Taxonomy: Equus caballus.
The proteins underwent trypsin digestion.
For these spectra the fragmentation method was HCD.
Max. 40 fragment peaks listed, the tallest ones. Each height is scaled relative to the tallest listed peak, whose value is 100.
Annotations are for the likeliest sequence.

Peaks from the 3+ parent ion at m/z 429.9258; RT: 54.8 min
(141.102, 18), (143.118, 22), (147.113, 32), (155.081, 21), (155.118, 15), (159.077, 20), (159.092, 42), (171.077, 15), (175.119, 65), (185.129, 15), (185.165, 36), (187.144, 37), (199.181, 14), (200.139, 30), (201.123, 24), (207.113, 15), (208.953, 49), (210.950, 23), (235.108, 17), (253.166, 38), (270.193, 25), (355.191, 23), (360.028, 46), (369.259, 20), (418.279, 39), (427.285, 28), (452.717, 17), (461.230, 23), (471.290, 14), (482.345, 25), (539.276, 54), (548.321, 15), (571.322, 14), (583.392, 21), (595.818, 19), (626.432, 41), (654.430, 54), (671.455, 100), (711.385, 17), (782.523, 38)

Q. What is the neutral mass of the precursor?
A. Taking the proton mass 1.00728 off the m/z and then multiplying by 3 gives 1286.756 Da.

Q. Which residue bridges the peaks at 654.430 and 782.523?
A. Gap: 128.093 | Match: lysine (K) | Residue mass: 128.095

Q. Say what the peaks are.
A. b2 +IR at 270.193 | b3 +V at 369.259 | b4 +L at 482.345 | b5 +T at 583.392 | b6 +A at 654.430 | b7 +K at 782.523 | b8^2 +A at 427.285 | b2-NH3 at 253.166 | b8-H2O^2 at 418.279 | a6 at 626.432

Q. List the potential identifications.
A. IRVLTAKASTDL, 0.99